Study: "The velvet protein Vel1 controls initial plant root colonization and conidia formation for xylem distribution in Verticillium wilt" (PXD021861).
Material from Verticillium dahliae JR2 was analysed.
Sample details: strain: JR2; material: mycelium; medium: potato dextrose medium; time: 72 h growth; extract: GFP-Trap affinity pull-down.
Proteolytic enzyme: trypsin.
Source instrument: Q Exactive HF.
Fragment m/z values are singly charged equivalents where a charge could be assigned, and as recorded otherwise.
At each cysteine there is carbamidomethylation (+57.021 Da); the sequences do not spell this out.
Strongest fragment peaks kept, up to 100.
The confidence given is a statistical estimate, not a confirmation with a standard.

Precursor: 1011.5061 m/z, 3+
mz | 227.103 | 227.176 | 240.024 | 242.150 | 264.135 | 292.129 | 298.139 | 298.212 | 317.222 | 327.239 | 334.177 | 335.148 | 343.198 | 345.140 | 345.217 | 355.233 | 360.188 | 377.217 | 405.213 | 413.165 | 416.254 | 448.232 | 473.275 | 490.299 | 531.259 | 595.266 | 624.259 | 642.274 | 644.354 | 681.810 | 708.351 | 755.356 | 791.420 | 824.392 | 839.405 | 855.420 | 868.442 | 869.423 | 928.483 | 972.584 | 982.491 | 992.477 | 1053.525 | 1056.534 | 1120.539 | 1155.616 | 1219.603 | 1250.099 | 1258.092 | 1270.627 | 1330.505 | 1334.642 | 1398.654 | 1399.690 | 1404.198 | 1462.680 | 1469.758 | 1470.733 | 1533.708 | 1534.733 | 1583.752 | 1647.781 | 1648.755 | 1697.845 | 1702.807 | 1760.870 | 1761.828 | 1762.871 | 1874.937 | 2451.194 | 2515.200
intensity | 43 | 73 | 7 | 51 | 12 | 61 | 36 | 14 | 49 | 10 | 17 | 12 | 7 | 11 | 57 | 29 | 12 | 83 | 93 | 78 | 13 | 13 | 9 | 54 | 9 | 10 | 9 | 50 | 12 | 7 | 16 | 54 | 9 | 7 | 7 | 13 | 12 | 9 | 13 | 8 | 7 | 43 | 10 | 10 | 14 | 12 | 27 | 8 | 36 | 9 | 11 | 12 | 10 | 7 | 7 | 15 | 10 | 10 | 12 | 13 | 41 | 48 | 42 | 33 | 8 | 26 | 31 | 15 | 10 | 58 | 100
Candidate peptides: {"ILAGYPEADTQIINAQDVQHFLM[Oxidation]LCR": "99%"}
Theoretical neutral mass: 3031.4896 Da
Precursor error: +2.3 ppm
Matched intensity: 58%
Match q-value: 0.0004
Precursor neutral mass: 3031.496 Da
Peak annotations: 227.18 -> b2; 242.15 -> int LAG; 292.13 -> int AGY; 298.14 -> y4²⁺; 298.21 -> b3; 327.24 -> a4; 335.15 -> y2; 343.20 -> int TQI; 345.14 -> int DTQ; 355.23 -> b4; 405.21 -> int LAGY; 413.17 -> int PEAD; 448.23 -> y3; 595.27 -> y4; 642.27 -> int PEADTQ; 644.35 -> y5-CH4SO; 708.35 -> y5; 791.42 -> y6-CH4SO; 824.39 -> y13²⁺; 855.42 -> y6; 928.48 -> y7-CH4SO; 992.48 -> y7; 1056.53 -> y8-CH4SO; 1120.54 -> y8; 1219.60 -> y9; 1258.09 -> y21²⁺; 1270.63 -> y10-CH4SO; 1334.64 -> y10; 1462.68 -> y11; 1533.71 -> y12; 1647.78 -> y13; 1760.87 -> y14; 2451.19 -> y21-CH4SO; 2515.20 -> y21